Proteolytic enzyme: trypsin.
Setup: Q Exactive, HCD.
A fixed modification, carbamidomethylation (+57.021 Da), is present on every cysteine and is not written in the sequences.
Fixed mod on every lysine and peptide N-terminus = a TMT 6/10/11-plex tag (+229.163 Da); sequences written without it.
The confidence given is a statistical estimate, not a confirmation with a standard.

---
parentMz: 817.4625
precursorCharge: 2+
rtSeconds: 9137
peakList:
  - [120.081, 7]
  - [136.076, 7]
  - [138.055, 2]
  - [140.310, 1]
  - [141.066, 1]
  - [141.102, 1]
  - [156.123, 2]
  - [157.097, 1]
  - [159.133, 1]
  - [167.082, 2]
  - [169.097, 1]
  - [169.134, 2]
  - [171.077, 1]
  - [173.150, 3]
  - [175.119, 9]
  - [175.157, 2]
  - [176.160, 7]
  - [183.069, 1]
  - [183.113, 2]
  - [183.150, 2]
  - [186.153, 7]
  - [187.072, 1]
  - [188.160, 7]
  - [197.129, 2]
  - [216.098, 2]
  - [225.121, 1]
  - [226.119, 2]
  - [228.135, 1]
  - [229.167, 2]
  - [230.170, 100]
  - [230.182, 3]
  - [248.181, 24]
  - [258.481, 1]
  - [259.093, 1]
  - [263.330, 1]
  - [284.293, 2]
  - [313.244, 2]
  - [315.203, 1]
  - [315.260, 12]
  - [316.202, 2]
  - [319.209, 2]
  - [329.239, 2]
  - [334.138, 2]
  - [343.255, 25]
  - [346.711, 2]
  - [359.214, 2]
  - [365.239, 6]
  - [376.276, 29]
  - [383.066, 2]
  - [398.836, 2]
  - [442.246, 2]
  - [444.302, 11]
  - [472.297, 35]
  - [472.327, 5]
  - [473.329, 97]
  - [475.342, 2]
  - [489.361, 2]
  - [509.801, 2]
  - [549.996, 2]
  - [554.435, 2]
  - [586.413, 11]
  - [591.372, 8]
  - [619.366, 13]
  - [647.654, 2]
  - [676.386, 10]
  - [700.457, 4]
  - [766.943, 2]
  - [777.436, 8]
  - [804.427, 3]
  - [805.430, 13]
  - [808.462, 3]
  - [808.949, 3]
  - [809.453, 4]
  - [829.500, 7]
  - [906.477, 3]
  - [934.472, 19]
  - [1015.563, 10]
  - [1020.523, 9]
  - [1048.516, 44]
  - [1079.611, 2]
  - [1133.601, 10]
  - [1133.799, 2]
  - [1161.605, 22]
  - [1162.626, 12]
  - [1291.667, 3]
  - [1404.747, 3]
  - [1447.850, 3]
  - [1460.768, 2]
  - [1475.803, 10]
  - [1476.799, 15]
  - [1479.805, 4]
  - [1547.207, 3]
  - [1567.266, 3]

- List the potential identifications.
  LEFGEENLPK (99%)

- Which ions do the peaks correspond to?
  120.081 -> F immonium; 187.072 -> int(GE); 228.135 -> int(NL); 230.170 -> intact tag; 259.093 -> int(EE); 315.260 -> a1; 334.138 -> int(EFG); 343.255 -> b1; 376.276 -> y1; 444.302 -> a2; 472.297 -> b2; 473.329 -> y2; 586.413 -> y3; 591.372 -> a3; 619.366 -> b3; 676.386 -> b4; 700.457 -> y4; 777.436 -> a5; 805.430 -> b5; 808.462 -> prec-H2O++; 808.949 -> prec-NH3++; 809.453 -> prec-NH3++ 13C; 829.500 -> y5; 906.477 -> a6; 934.472 -> b6; 1015.563 -> y7; 1020.523 -> a7; 1048.516 -> b7; 1133.601 -> a8; 1161.605 -> b8; 1162.626 -> y8; 1291.667 -> y9

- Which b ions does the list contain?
  b1, b2, b3, b4, b5, b6, b7 and b8.

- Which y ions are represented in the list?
  y1, y2, y3, y4, y5, y7, y8 and y9.